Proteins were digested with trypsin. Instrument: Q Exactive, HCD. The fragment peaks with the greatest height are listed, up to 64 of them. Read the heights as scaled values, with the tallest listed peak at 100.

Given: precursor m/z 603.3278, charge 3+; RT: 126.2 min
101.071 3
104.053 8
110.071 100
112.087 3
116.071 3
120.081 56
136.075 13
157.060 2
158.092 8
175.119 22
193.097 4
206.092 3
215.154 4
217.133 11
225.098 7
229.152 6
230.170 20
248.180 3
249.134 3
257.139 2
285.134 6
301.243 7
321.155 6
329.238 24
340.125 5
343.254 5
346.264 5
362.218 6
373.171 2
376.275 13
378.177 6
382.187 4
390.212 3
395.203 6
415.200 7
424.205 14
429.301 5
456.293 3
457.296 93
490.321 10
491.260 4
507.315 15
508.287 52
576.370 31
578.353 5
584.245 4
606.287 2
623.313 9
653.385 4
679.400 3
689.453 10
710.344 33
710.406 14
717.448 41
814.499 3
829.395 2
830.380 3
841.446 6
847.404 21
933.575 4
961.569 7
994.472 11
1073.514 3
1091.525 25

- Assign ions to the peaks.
  H immonium: 110.071
b2: 457.296
F immonium: 120.081
y4: 508.287
b4: 717.448
y6: 710.344
a3: 576.370
y9: 1091.525
b1: 329.238
y1: 175.119
y7: 847.404
whole tag: 230.170
y7 2+: 424.205
Y immonium: 136.075
y8: 994.472
a4: 689.453
y5: 623.313
y1-NH3: 158.092
a1: 301.243
internal-HS: 225.098
y7-H2O 2+: 415.200
b6: 961.569
y3: 395.203
internal-FH: 285.134
y2-NH3: 321.155
y3-NH3: 378.177
internal-HSD: 340.125
a2: 429.301
y4-NH3: 491.260
internal-PFH: 382.187
a6: 933.575
internal-PFHSD: 584.245
R-NH3 immonium: 112.087
y9-H2O: 1073.514
Q immonium: 101.071
b5: 814.499
y7-NH3: 830.380
y7-H2O: 829.395
internal-SDLG: 373.171
internal-FH-CO: 257.139
y5-NH3: 606.287

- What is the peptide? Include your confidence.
  [+229.1629]-VQFIPFHSDLGYR
ID confidence: 99%

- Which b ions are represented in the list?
  b1, b2, b4, b5 and b6.

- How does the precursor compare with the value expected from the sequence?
  Theory gives m/z 603.3279; the error is then -0.2 ppm.

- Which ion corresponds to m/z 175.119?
  m/z 175.119 is labelled y1, which refers to the last residue (R), charge 1+.

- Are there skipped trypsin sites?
  None were missed.